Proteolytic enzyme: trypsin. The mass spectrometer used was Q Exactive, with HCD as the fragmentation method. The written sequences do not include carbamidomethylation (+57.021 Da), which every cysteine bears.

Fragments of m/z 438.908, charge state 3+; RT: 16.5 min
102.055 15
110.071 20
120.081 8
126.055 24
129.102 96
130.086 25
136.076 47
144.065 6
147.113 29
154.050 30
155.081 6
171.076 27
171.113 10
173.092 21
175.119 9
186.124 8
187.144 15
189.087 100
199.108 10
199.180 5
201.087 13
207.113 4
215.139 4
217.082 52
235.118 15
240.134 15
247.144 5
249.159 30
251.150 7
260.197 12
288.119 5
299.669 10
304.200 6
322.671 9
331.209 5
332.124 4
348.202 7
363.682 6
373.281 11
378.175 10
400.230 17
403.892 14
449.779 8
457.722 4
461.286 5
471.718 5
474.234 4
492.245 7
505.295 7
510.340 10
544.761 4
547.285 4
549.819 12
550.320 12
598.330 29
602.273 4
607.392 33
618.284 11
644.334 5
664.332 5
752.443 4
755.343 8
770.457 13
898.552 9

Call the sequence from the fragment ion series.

The uncharged mass of the precursor at m/z 438.908 (3+) is 1313.702 Da.

The y series is read from the C-terminus and starts from water plus a proton (19.018):
y1 147.113: +128.095 = K
y2 260.197: +113.084 = L/I
y3 373.281: +113.084 = L/I
y4 510.340: +137.059 = H
y5 607.392: +97.052 = P
y6 770.457: +163.065 = Y
y7 898.552: +128.095 = K
The whole peptide (MH+) lies 416.16 above the last y ion, matching an unread stretch

The b-ion series, read from the N-terminus, with a start of 1.007 (one proton):
b2 217.082: +216.075 = maybe D + T, or E + S; order not shown
b3 288.119: +71.037 = A

b 288.119 plus y 898.552 differs from the neutral mass plus two protons by 129.05 = E

That gives [gap 216.075]AEKYPHLLK; these steps do not settle the rest. L stands for leucine or isoleucine, which have the same mass.

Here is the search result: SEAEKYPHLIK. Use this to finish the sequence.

SE accounts for the 216.075 gap (calc. 216.075).
Its calculated mass is 1313.698 Da, and the precursor gives 1313.702.

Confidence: almost certain, 99%
Matched peaks: Imm-E 102.055; Imm-H 110.071; y1-H2O 129.102; y1-NH3 130.086; Imm-Y 136.076; y1 147.113; int. EA-CO 173.092; y3²⁺ 187.144; a2 189.087; int. EA 201.087; b2 217.082; int. PH 235.118; int. HL 251.150; y2 260.197; b3 288.119; y5²⁺ 304.200; int. PHL 348.202; y3 373.281; y7²⁺ 449.779; int. PHLI 461.286; b8²⁺ 471.718; int. AEKY 492.245; y8-H2O²⁺ 505.295; y4 510.340; y9²⁺ 549.819; y9²⁺ isotope 550.320; y5 607.392; y6 770.457; y7 898.552